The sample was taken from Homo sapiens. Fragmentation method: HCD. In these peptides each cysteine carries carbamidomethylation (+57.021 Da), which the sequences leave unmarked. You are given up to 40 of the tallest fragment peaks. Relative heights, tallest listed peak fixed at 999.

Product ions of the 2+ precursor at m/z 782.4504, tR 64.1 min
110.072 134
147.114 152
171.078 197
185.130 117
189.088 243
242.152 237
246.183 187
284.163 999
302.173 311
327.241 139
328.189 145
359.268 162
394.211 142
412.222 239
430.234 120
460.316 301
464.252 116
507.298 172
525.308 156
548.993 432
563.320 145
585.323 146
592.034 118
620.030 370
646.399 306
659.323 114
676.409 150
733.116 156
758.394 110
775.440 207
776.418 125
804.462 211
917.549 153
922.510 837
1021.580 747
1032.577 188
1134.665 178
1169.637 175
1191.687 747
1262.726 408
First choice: STLAGLVFEWTIVK
Conf.: 99%
Theoretical neutral mass: 1562.8708 Da
Error: +9.9 ppm
Matched intensity: 67%
Bond coverage: 12 of 13
From protein: Nuclear pore membrane glycoprotein 210 (NUP210, Q8TEM1)
Observed mass: 1562.886 Da
Fragment matches: 147.11 y1; 246.18 y2; 359.27 y3; 460.32 y4; 646.40 y5; 775.44 y6; 922.51 y7; 1021.58 y8; 1134.67 y9; 1191.69 y10; 1262.73 y11; 189.09 b2; 302.17 b3; 430.23 b5; 171.08 b2-H2O; 284.16 b3-H2O; 412.22 b5-H2O; 525.31 b6-H2O; 185.13 internal LA; 242.15 internal LAG